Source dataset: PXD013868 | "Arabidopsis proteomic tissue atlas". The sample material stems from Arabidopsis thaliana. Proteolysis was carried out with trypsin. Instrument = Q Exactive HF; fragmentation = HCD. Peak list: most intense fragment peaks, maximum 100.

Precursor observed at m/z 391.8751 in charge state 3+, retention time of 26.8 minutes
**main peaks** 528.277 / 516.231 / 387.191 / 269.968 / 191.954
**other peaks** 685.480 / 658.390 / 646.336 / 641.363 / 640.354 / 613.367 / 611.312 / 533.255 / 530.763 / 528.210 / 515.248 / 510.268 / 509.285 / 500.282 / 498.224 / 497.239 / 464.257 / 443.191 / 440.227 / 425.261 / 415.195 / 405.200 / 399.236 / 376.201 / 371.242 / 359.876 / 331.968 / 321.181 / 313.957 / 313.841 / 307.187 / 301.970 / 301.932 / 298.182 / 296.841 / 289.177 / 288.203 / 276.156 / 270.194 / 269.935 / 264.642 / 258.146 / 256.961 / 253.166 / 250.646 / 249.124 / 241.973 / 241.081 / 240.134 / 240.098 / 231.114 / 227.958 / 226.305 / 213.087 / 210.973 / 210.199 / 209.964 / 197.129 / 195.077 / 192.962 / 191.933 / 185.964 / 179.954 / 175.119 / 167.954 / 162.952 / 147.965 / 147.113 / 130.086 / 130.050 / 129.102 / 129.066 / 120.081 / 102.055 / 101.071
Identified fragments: 147.113 [y1], 276.156 [y2], 405.200 [y3], 533.255 [y4], 646.336 [y5], 530.763 [y8^2], 270.194 [b2], 399.236 [b3], 528.277 [b4], 264.642 [b4^2], 641.363 [b5], 321.181 [b5^2], 129.102 [y1-18], 130.086 [y1-17], 258.146 [y2-18], 387.191 [y3-18], 515.248 [y4-18], 516.231 [y4-17], 253.166 [b2-17], 510.268 [b4-18], 371.242 [a3], 500.282 [a4], 613.367 [a5], 415.195 [int REE], 101.071 [Imm-Q], 102.055 [Imm-E]
Top candidate: IREEIQEEK - 99%
Theoretical neutral mass: 1172.6037 Da; Error: -0.2 ppm; Intensity explained: 54%; Order taken from the database: none